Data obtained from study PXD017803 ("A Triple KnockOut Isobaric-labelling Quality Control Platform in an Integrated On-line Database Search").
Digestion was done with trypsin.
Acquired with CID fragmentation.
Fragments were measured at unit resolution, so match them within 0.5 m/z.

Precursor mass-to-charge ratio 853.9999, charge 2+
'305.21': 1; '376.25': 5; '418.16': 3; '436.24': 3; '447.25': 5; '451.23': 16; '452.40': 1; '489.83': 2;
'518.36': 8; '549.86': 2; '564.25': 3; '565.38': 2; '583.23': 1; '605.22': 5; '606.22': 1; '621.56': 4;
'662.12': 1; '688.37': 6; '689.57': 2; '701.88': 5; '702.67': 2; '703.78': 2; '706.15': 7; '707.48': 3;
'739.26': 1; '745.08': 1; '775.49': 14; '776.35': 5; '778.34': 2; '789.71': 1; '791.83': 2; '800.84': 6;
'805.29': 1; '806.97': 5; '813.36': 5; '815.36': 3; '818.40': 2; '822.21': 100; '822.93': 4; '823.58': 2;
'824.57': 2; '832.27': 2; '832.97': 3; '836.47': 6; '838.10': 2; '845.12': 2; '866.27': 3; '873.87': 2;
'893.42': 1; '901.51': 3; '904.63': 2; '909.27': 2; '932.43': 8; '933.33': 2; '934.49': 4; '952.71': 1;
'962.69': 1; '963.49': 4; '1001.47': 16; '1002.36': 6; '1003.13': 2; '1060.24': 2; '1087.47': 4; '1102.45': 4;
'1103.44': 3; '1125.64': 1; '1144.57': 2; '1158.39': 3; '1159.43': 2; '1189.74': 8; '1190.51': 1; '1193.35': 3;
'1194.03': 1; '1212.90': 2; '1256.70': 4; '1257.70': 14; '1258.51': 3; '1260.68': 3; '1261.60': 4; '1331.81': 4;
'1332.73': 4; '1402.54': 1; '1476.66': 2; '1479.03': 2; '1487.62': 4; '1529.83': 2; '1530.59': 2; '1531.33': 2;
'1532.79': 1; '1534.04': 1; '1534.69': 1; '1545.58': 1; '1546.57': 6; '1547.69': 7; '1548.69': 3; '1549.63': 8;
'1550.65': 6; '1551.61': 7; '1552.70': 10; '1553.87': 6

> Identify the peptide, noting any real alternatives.
[+304.2054]-AAASTPEPNLK[+304.2054] [confident, 99%]

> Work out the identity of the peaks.
m/z 376.25: b1
m/z 447.25: b2
m/z 451.23: y1
m/z 452.40: y1 M+1
m/z 518.36: b3
m/z 564.25: y2
m/z 605.22: b4
m/z 606.22: b4 M+1
m/z 688.37: b5-H2O
m/z 775.49: y4
m/z 776.35: y4 M+1
m/z 932.43: b7
m/z 933.33: b7 M+1
m/z 1001.47: y6
m/z 1002.36: y6 M+1
m/z 1189.74: y8
m/z 1256.70: b10
m/z 1260.68: y9
m/z 1331.81: y10
m/z 1332.73: y10 M+1

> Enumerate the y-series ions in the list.
y1, y2, y4, y6, y8, y9 and y10.

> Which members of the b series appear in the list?
b1, b2, b3, b4, b7 and b10.